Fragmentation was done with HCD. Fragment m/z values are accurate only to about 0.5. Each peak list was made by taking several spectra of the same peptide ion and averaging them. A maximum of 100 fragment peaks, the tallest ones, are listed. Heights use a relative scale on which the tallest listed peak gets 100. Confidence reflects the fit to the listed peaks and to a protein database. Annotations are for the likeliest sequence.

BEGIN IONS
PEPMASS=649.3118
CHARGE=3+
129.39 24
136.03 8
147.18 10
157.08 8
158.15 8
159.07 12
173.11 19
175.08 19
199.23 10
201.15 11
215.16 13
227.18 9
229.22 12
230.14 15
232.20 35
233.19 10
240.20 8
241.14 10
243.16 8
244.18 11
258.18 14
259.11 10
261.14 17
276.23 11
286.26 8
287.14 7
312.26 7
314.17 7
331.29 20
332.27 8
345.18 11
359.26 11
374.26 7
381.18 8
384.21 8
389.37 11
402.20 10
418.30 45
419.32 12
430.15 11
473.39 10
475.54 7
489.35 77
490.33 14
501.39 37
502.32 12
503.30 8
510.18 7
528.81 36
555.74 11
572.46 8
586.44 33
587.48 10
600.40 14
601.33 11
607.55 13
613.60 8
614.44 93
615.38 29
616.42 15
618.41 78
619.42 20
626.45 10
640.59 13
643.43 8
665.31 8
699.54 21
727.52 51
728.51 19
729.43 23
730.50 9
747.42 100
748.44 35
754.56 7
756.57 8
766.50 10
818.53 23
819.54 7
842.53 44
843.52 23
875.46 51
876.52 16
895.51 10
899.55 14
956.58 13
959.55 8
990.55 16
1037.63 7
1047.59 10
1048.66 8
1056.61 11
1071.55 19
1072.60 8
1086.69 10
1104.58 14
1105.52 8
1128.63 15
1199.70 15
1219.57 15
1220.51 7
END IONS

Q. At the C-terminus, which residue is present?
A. Arginine, symbol R.

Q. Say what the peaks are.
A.
m/z 175.08: y1
m/z 232.20: y2
m/z 331.29: y3
m/z 418.30: y4
m/z 489.35: y5
m/z 618.41: y6
m/z 747.42: y7
m/z 374.26: y7(2+)
m/z 818.53: y8
m/z 875.46: y9
m/z 990.55: y10
m/z 1047.59: y11
m/z 1104.58: y12
m/z 1219.57: y13
m/z 244.18: b2
m/z 359.26: b3
m/z 501.39: b5
m/z 614.44: b6
m/z 727.52: b7
m/z 842.53: b8
m/z 899.55: b9
m/z 956.58: b10
m/z 1071.55: b11
m/z 1128.63: b12
m/z 1199.70: b13
m/z 158.15: y1-NH3
m/z 215.16: y2-NH3
m/z 314.17: y3-NH3
m/z 227.18: b2-NH3
m/z 586.44: a6
m/z 600.40: b13(2+) or y6-H2O
m/z 729.43: b15(2+) or y7-H2O
m/z 643.43: parent-H2O(3+)
m/z 419.32: y4 isotope
m/z 490.33: y5 isotope
m/z 502.32: b5 isotope
m/z 615.38: b6 isotope
m/z 619.42: y6 isotope
m/z 728.51: b7 isotope
m/z 748.44: y7 isotope
m/z 819.54: y8 isotope
m/z 843.52: b8 isotope
m/z 876.52: y9 isotope
m/z 1048.66: y11 isotope
m/z 1072.60: b11 isotope
m/z 1105.52: y12 isotope
m/z 1220.51: y13 isotope

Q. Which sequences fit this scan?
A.
* SRDAALLDGGDGAEEASVGR [99%]

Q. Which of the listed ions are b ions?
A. b2, b3, b5, b6, b7, b8, b9, b10, b11, b12 and b13.